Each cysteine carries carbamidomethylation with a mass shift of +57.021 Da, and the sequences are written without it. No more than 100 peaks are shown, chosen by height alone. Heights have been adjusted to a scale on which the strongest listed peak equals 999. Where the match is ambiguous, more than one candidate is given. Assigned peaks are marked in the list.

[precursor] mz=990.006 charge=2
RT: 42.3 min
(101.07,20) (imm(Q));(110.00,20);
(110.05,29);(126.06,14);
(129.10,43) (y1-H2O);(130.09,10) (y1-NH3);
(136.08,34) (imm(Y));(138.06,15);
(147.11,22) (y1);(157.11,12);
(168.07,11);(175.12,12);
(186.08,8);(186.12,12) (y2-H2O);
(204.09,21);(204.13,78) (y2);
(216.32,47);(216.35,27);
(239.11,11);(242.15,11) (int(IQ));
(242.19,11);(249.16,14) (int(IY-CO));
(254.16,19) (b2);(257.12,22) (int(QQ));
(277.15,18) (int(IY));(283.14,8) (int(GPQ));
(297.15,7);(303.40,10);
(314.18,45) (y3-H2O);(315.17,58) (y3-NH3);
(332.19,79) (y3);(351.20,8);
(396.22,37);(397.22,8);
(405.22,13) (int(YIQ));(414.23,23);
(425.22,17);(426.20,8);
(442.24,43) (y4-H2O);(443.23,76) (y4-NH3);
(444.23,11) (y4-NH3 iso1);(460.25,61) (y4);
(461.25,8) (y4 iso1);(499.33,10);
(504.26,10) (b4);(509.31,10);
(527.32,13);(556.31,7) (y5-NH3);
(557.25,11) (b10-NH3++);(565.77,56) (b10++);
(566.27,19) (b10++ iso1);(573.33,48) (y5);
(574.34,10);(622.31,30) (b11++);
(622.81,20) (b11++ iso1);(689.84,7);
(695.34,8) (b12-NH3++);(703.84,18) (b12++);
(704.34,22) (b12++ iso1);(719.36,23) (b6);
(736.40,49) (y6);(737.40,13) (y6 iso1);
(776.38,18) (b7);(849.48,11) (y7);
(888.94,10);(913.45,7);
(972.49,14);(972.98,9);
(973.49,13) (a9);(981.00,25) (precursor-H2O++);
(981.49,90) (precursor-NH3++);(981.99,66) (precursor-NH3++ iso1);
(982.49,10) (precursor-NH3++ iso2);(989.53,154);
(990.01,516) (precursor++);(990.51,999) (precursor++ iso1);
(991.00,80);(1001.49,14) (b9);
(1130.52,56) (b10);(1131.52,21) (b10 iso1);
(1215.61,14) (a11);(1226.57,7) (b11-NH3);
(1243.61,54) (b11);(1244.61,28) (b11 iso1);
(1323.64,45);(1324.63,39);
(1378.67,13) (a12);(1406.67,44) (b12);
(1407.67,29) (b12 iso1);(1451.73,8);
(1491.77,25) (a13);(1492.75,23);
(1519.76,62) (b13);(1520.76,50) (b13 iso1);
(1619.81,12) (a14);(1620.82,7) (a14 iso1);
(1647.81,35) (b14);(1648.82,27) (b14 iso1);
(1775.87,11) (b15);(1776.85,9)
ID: RPSYTNGPQEIYIQQGK
Match confidence: 0.99
PTMs: none; Calculated mass: 1977.9908 Da; Intensity explained: 80%; Precursor neutral mass: 1977.997 Da; Residues whose order the peaks leave open: R1-P2, S3-Y4, T5-N6, P8-Q9

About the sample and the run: Protease used: trypsin. Precursor fragmentation: HCD.